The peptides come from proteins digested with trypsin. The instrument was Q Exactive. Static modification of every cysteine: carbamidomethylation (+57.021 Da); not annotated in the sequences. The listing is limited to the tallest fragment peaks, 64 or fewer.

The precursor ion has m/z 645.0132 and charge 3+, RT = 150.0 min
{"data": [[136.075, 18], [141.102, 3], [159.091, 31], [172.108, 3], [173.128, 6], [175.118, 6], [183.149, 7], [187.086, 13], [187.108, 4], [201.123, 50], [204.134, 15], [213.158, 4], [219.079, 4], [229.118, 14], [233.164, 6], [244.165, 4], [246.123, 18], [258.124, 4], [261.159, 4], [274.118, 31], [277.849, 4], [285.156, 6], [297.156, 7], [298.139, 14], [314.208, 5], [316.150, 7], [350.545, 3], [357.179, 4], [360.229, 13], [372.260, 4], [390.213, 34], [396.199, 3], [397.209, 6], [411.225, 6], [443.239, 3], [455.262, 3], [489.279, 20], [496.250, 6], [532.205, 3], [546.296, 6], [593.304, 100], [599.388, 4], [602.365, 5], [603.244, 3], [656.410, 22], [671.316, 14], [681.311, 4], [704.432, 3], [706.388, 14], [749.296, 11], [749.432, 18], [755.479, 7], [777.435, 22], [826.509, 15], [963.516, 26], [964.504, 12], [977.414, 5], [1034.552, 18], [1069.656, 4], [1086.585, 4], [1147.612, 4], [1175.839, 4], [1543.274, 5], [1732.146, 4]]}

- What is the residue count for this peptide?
  17 residues.

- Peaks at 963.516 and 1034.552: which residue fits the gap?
  Gap: 71.036 | Match: alanine (A) | Residue mass: 71.037

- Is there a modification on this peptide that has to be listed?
  No, none.

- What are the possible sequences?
  SWITNSPIADVFIVWGK, probability 0.99

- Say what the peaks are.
  159.091 (immonium W), 187.108 (y2-NH3), 204.134 (y2), 246.123 (a2), 274.118 (b2), 360.229 (internal VFI), 390.213 (y3), 397.209 (internal PIAD), 489.279 (y4), 602.365 (y5), 671.316 (b6-H2O), 749.432 (y6), 963.516 (y8), 1034.552 (y9)
Further peaks fit a co-eluting peptide: DISLLVEQAWAIPTYGR [z=3] - 175.118 (y1), 229.118 (b2), 316.150 (b3), 496.250 (y4), 593.304 (y5), 706.388 (y6)